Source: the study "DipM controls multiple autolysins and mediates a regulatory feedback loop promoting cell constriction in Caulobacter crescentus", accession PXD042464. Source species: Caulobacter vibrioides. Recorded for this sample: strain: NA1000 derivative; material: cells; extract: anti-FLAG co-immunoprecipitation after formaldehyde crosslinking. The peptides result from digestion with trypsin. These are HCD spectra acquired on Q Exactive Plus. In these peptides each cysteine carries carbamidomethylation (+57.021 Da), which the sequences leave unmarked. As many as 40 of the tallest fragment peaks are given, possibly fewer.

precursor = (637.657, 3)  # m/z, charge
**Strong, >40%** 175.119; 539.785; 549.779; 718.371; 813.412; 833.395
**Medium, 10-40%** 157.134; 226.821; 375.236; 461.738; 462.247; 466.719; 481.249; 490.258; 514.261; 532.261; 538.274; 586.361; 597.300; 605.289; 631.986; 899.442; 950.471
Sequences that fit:
- LADLREDHKDLDDSIR 99%
Theoretical neutral mass: 1909.9494 Da
Neutral mass: 1909.949 Da
Peak assignments:
175.12 → y1+
375.24 → y3+
490.26 → y4+
605.29 → y5+
718.37 → y6+
833.40 → y7+
481.25 → y8++
549.78 → y9++
899.44 → y15++
813.41 → b7+
950.47 → b8+
539.79 → b9++
597.30 → b10++
157.13 → a2+
631.99 → prec-NH3+++
514.26 → int(DLRE)